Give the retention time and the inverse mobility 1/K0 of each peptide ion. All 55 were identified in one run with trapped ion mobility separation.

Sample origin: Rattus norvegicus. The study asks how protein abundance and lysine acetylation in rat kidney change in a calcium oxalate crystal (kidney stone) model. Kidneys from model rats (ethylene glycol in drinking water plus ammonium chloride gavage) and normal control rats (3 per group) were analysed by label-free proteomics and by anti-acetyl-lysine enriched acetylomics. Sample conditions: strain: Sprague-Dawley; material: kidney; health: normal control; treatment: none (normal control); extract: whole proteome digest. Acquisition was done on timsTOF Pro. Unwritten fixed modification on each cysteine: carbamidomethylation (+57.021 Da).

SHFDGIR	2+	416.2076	10.8	0.816
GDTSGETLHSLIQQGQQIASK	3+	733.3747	58.5	1.009
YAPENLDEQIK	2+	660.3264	31.3	0.988
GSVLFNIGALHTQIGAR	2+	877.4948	67.6	1.184
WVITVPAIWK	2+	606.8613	80.2	0.927
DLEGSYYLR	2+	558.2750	41.1	0.930
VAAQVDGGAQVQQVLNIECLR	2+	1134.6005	70.3	1.258
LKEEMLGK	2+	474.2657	13.1	0.854
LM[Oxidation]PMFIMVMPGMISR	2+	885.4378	83.0	1.125
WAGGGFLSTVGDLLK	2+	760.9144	81.4	1.068
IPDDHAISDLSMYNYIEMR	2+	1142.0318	73.4	1.310
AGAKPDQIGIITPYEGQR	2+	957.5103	42.6	1.154
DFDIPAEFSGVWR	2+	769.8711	80.2	1.019
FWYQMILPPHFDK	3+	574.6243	78.5	0.869
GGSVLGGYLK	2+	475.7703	41.3	0.835
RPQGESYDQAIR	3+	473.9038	11.7	0.777
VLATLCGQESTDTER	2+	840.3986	26.9	1.089
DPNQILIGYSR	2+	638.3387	48.0	0.959
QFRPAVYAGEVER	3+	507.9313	31.6	0.850
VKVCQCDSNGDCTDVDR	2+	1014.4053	9.5	1.159
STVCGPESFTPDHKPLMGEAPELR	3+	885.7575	48.6	1.004
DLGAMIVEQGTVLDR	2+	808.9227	72.7	1.087
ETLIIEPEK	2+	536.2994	37.1	0.909
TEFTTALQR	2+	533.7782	30.0	0.872
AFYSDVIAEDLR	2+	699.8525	65.1	0.995
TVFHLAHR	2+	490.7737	12.9	0.862
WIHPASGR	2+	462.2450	11.1	0.830
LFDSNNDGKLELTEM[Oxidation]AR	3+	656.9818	40.6	0.954
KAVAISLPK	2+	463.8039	26.5	0.840
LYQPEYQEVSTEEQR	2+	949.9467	32.2	1.142
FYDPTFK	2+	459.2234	34.8	0.816
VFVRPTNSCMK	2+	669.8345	15.6	1.000
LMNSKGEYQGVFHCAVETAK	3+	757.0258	35.4	1.042
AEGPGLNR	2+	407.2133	9.1	0.768
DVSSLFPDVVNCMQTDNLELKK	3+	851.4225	78.8	1.047
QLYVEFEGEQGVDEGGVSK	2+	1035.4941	51.8	1.198
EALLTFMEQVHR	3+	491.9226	64.6	0.818
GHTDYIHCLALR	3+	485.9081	34.7	0.821
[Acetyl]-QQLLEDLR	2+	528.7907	53.3	0.904
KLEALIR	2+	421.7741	21.9	0.801
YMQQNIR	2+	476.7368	11.0	0.872
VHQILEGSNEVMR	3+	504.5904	26.1	0.825
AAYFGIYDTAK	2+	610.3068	47.7	0.985
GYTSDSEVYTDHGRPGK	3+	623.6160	11.6	0.868
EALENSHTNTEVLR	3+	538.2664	18.0	0.826
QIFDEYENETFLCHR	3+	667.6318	56.6	0.927
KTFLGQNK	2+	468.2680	9.2	0.848
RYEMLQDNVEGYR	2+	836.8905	32.8	1.085
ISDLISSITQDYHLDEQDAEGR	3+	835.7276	72.2	0.963
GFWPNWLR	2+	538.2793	78.5	0.867
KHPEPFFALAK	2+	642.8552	35.2	0.962
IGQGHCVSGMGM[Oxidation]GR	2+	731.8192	8.6	1.049
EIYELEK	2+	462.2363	30.4	0.850
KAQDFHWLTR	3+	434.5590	30.6	0.791
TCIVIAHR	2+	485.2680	15.1	0.864